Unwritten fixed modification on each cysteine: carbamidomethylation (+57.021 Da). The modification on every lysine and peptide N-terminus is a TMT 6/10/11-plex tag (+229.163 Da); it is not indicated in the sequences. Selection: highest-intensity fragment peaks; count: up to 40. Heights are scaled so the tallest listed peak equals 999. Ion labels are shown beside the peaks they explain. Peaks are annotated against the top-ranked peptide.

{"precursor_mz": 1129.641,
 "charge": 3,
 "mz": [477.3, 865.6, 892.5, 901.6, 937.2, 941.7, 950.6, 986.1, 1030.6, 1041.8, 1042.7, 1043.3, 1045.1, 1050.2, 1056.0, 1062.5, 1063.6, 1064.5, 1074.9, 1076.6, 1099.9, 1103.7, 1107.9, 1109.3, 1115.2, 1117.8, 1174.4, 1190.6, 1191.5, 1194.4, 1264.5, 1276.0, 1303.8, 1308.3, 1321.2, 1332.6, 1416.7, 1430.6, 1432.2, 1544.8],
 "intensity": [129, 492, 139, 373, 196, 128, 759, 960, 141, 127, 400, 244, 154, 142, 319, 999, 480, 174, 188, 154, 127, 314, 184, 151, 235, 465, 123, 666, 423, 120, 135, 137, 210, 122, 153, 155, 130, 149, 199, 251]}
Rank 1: unidentified
Neutral mass: 3385.901 Da

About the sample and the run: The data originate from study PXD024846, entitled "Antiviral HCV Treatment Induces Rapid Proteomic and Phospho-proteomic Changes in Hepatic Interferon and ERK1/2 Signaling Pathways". Taxon: Homo sapiens. Conditions of this sample: material: liver biopsy; clinical group: chronic hepatitis C virus infection; treatment: before and after direct-acting antiviral therapy mixed in TMT plex. Measured on Orbitrap Fusion. Low-resolution MS/MS; allow 0.5 m/z on fragment masses.